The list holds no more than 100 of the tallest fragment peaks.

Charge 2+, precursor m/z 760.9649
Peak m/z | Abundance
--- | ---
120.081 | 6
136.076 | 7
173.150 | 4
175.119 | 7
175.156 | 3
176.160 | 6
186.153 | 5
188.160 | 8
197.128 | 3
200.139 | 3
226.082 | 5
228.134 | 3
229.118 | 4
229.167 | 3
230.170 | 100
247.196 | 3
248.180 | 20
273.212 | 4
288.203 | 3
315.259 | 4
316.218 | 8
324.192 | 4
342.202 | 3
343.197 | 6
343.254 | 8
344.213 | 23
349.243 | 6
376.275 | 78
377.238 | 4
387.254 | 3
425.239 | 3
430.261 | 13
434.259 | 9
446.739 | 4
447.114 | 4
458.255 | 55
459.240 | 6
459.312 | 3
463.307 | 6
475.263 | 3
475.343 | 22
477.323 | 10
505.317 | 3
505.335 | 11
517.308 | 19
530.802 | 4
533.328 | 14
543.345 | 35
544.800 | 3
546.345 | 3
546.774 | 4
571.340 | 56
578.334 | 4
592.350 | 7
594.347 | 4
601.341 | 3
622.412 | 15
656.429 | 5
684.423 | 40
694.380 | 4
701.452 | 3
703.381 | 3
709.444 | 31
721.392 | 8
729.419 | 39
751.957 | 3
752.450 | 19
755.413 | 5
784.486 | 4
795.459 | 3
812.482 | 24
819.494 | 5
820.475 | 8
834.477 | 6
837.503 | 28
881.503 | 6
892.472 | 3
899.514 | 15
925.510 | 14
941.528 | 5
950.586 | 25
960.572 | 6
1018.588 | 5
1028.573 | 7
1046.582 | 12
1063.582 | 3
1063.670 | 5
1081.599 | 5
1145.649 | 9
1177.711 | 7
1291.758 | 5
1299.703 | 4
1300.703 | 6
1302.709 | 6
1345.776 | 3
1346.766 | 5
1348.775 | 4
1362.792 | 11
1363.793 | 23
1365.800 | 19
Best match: (tmt)-NNIIQSFVK(tmt) (0.99)
Mods: a TMT 6/10/11-plex tag on the N-terminus and a TMT 6/10/11-plex tag on K9
Theoretical neutral mass: 1519.9128 Da
Precursor error: +1.6 ppm
From protein: Conserved oligomeric Golgi complex subunit 3 (Cog3, Q961G1)
Protein's organism: Drosophila melanogaster
Annotation:
m/z 120.081: immonium F
m/z 200.139: int(NI-CO)
m/z 228.134: int(NI)
m/z 230.170: cleaved tag
m/z 316.218: a_1
m/z 344.213: b_1
m/z 376.275: y_1
m/z 430.261: a_2
m/z 458.255: b_2
m/z 475.343: y_2
m/z 543.345: a_3
m/z 571.340: b_3
m/z 622.412: y_3
m/z 656.429: a_4
m/z 684.423: b_4
m/z 709.444: y_4
m/z 751.957: prec-H2O 2+
m/z 752.450: prec-NH3 2+
m/z 784.486: a_5
m/z 795.459: b_5-NH3
m/z 812.482: b_5
m/z 819.494: y_5-H2O
m/z 820.475: y_5-NH3
m/z 837.503: y_5
m/z 881.503: b_6-H2O
m/z 899.514: b_6
m/z 950.586: y_6
m/z 1018.588: a_7
m/z 1028.573: b_7-H2O
m/z 1046.582: b_7
m/z 1063.670: y_7
m/z 1145.649: b_8
m/z 1177.711: y_8

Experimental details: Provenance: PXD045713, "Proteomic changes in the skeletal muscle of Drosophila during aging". The sample is from Drosophila melanogaster. Recorded for this sample: run type: fraction series; strain: w1118; material: thorax (skeletal muscle), male; mixed conditions: age 1 week and 8 weeks; fraction: 10. Digested with trypsin. Mass spectrometer Orbitrap Fusion, fragmentation HCD.